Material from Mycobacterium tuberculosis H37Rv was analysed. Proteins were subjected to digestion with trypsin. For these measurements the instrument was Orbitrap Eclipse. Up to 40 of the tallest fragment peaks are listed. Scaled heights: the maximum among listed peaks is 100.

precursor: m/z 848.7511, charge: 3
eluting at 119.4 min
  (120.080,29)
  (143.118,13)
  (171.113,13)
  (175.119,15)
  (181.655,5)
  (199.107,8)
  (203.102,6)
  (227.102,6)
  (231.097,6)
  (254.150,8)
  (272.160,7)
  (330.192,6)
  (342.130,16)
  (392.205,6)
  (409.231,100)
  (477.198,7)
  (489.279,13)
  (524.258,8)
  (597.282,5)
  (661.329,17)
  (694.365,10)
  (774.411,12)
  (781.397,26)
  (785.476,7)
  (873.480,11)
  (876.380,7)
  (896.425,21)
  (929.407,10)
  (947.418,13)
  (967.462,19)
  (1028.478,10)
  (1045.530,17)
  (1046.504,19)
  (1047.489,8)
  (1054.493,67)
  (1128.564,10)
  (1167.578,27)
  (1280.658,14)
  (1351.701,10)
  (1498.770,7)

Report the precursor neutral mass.
Taking the proton mass 1.00728 off the m/z and then multiplying by 3 gives 2543.231 Da.

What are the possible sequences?
VATESC[Carbamidomethyl]IDAVFALISADSGLDPHR
Confidence: 99%

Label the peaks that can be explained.
175.119: y1 | 409.231: y3 | 524.258: y4 | 694.365: y6 | 781.397: y7 | 896.425: y8 | 967.462: y9 | 1054.493: y10 | 1167.578: y11 | 1280.658: y12 | 1351.701: y13 | 1498.770: y14 | 171.113: b2 | 272.160: b3 | 876.380: b8 | 947.418: b9 | 392.205: y3-NH3 | 254.150: b3-H2O | 929.407: b9-H2O | 1028.478: b10-H2O | 143.118: a2 | 203.102: int(TE-CO) | 231.097: int(TE) | 120.080: immonium F

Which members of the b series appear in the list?
b2, b3, b8 and b9.

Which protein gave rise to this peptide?
HTH-type transcriptional activator FasR (fasR, O05858), residues 154 to 177.

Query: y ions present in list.
y1, y3, y4, y6, y7, y8, y9, y10, y11, y12, y13 and y14.

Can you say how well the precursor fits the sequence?
Calc. m/z 848.7515, error -0.4 ppm.